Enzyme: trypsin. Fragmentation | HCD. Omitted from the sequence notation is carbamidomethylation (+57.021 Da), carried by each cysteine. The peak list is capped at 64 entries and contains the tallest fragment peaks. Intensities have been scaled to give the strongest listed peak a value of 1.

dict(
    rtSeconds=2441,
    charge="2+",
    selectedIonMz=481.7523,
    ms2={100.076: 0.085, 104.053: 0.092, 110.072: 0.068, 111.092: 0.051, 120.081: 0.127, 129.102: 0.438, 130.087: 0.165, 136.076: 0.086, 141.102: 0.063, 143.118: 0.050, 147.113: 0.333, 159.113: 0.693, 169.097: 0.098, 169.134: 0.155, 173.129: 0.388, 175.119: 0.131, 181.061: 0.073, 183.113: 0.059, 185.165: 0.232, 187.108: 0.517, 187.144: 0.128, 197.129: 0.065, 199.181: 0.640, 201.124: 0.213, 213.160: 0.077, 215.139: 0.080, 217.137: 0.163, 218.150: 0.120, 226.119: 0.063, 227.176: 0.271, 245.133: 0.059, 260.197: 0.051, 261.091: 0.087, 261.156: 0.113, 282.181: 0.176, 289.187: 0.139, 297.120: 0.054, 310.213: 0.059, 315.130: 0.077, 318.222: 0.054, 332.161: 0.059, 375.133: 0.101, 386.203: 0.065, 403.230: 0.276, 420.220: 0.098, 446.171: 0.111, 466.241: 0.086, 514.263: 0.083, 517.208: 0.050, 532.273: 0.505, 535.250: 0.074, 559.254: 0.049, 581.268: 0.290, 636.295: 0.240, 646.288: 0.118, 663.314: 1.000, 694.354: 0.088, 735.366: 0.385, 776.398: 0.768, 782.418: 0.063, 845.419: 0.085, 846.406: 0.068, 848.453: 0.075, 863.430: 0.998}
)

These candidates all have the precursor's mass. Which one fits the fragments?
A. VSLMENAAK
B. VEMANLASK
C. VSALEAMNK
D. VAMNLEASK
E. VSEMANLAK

(A)
Count of matched b and y ions: 10 for A, 2 for B, 5 for C, 2 for D and 5 for E.

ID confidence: 99%
Interpreted peaks:
- 147.113: y1 +K
- 218.150: y2 +A
- 289.187: y3 +A
- 403.230: y4 +N
- 532.273: y5 +E
- 663.314: y6 +M
- 332.161: y6 2+
- 776.398: y7 +L
- 863.430: y8 +S
- 187.108: b2 +VS
- 129.102: y1-H2O
- 130.087: y1-NH3
- 201.124: y2-NH3
- 386.203: y4-NH3
- 514.263: y5-H2O
- 646.288: y6-NH3
- 845.419: y8-H2O
- 846.406: y8-NH3
- 169.097: b2-H2O
- 282.181: b3-H2O
- 159.113: a2
- 217.137: int LM-CO
- 245.133: int LM
- 261.091: int ME
- 297.120: int ENA-H2O
- 315.130: int ENA
- 375.133: int MEN
- 446.171: int MENA
- 104.053: M immonium